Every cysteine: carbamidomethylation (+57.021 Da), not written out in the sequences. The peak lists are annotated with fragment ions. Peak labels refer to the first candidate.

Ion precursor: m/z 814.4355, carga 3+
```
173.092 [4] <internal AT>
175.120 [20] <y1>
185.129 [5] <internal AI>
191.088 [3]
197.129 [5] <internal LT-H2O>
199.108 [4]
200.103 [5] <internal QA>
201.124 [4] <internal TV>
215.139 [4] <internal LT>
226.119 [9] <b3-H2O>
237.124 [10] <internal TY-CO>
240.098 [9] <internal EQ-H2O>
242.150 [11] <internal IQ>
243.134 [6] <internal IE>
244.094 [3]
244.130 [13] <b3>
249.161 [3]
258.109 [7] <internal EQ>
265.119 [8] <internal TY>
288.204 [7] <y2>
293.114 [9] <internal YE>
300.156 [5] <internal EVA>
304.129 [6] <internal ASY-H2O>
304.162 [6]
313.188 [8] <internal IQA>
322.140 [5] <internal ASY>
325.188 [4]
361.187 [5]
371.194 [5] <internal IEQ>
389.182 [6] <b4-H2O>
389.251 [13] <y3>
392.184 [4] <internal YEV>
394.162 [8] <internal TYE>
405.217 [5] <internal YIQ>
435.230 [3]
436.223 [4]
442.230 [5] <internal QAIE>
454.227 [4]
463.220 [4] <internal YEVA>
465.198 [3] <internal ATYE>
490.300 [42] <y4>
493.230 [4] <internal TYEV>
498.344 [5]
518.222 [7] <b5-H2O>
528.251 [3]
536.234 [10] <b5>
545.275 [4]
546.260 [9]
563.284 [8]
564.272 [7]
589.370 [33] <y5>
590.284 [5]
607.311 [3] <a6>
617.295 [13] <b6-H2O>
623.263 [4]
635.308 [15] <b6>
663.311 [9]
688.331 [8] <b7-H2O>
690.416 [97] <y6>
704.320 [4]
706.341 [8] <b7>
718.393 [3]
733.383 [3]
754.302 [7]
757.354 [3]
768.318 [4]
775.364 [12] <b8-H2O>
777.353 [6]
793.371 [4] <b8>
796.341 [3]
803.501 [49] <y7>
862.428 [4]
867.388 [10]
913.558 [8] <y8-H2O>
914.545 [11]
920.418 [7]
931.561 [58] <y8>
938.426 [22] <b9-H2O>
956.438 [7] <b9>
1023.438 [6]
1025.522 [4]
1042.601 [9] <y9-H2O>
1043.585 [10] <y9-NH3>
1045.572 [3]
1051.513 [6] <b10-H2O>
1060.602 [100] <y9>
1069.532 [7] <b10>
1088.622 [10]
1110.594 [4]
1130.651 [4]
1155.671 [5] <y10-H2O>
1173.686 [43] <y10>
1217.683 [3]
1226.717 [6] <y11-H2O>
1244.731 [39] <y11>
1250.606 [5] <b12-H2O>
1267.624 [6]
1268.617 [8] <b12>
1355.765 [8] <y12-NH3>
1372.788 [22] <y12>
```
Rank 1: AATYEVASYIQAIEQLTVTTLR 99%
Mods: none | Formula: C109H177N27O36 | Calculated monoisotopic mass: 2440.2850 Da | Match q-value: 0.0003 | Species: Streptomyces rimosus | Observed mass: 2440.285 Da | Order not shown by the fragments: A1-T3, Y4-E5

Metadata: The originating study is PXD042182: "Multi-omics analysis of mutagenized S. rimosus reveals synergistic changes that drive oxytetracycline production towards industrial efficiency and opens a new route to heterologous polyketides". The material is from Streptomyces rimosus subsp. rimosus. Glass-bead lysis in ammonium bicarbonate, trifluoroethanol, DTT/iodoacetamide, trypsin digestion, SepPak cleanup; nanoLC C18 67 min gradient on Q Exactive Plus, data-dependent top 10 HCD; MaxQuant label-free quantification. Sample conditions: material: cells. Proteins were digested with trypsin. The software merged each recognised isotope cluster into one peak at charge 1.